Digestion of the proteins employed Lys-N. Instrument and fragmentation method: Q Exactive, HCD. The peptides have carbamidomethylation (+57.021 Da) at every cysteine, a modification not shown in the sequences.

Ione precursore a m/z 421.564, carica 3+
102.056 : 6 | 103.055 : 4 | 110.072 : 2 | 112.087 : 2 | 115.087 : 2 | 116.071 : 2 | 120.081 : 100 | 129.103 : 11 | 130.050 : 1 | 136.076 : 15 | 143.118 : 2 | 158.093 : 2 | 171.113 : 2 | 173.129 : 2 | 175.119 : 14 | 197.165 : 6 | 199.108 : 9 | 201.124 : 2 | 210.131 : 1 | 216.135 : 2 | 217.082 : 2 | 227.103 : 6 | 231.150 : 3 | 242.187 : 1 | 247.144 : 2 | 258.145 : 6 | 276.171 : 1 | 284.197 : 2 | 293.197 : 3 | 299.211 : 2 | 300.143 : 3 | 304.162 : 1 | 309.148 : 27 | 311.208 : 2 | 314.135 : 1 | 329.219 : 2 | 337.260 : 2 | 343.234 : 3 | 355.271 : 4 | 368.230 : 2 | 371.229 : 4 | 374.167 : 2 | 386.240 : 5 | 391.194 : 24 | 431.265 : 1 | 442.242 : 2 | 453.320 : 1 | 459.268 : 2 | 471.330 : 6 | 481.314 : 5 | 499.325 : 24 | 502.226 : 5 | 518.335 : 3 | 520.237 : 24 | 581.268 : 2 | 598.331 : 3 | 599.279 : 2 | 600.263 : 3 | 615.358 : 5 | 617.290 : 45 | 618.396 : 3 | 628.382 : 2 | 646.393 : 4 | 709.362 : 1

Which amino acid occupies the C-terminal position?
Arginine [R].

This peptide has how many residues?
Its length is 11 residues.

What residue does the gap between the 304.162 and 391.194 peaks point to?
The distance between the peaks is 87.032, which fits the residue mass of serine (S), 87.032.

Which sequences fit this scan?
1) KSLGLFPESER [99%]

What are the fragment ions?
imm. F 120.08
y5 617.29
y5++ 309.15
y3 391.19
y4 520.24
b5 499.33
y1 175.12
b2-NH3 199.11
internal PE 227.10
internal SLG 258.15
imm. E 102.06
a5 471.33
b4 386.24
y4-H2O 502.23
b5-H2O 481.31
b6 646.39
internal SLGL 371.23
y5-H2O++ 300.14
y5-NH3 600.26
a6 618.40
internal ES 217.08
y1-NH3 158.09
b3-H2O 311.21
b2 216.14
internal LGL 284.20
y3-NH3 374.17
y5-H2O 599.28
internal LG-CO 143.12
internal SL 201.12
internal SL-CO 173.13
b3 329.22
b6-H2O 628.38
b4-H2O 368.23
imm. R-NH3 112.09
internal LG 171.11
internal LGLF 431.27
y2 304.16
internal PES 314.14